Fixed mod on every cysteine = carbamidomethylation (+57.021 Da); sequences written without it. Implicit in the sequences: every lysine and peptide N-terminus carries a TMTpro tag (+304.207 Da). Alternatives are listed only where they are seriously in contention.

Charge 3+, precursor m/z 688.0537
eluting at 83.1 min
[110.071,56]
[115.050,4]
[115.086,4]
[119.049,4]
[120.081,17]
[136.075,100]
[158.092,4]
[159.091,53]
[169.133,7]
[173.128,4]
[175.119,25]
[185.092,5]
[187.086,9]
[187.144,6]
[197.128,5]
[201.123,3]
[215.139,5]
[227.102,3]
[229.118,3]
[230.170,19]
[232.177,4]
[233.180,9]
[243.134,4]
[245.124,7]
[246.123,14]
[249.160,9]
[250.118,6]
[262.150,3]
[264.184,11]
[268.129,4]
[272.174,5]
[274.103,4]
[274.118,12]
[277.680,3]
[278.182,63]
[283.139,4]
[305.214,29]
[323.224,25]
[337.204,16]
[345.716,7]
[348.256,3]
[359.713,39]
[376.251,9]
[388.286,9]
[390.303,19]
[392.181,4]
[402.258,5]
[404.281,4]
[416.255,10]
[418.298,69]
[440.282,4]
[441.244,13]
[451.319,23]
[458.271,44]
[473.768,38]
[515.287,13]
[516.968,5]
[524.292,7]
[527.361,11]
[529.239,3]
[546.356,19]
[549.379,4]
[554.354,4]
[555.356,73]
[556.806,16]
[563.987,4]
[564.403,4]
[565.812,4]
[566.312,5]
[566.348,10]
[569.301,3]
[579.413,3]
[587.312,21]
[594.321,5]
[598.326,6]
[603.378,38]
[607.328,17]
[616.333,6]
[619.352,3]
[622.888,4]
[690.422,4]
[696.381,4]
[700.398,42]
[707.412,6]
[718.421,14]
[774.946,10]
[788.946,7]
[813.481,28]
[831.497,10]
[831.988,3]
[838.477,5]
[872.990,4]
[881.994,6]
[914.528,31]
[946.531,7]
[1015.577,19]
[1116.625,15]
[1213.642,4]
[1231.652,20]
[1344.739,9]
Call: IHYLDTTTLIEPVSR [0.99]
Mods: only the fixed ones | Chemical formula: C87[13C]7H153N21[15N]2O28 | Precursor error: -1.9 ppm | Share of listed intensity explained: 66% | Bond coverage: 13 of 14 | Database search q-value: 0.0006 | Protein's organism: Homo sapiens | Residues the ladder does not order: P12-V13
Fragment assignments: 110.071 = imm. H, 136.075 = imm. Y, 158.092 = y1-NH3, 169.133 = internal PV-CO, 175.119 = y1, 187.144 = internal TL-CO, 197.128 = internal PV, 201.123 = internal LD-CO, 215.139 = internal TL, 227.102 = internal EP, 229.118 = internal LD, 243.134 = internal IE, 245.124 = y2-NH3, 262.150 = y2, 278.182 = b2^2, 305.214 = tag ion, 359.713 = b3^2, 390.303 = a1, 392.181 = internal YLD, 416.255 = b4^2, 418.298 = b1, 441.244 = y4-NH3, 458.271 = y4, 473.768 = b5^2, 515.287 = b6-H2O^2, 524.292 = b6^2, 527.361 = a2, 529.239 = internal HYLD, 555.356 = b2, 565.812 = b7-H2O^2, 569.301 = y5-H2O, 587.312 = y5, 607.328 = y11-H2O^2, 616.333 = y11^2, 690.422 = a3, 700.398 = y6, 718.421 = b3, 813.481 = y7, 831.497 = b4, 914.528 = y8, 946.531 = b5, 1015.577 = y9, 1116.625 = y10, 1213.642 = y11-H2O, 1231.652 = y11, 1344.739 = y12

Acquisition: The biological source of the sample is Homo sapiens. Peptides were generated by digestion with trypsin. Run on Orbitrap Exploris 480, fragmented with HCD.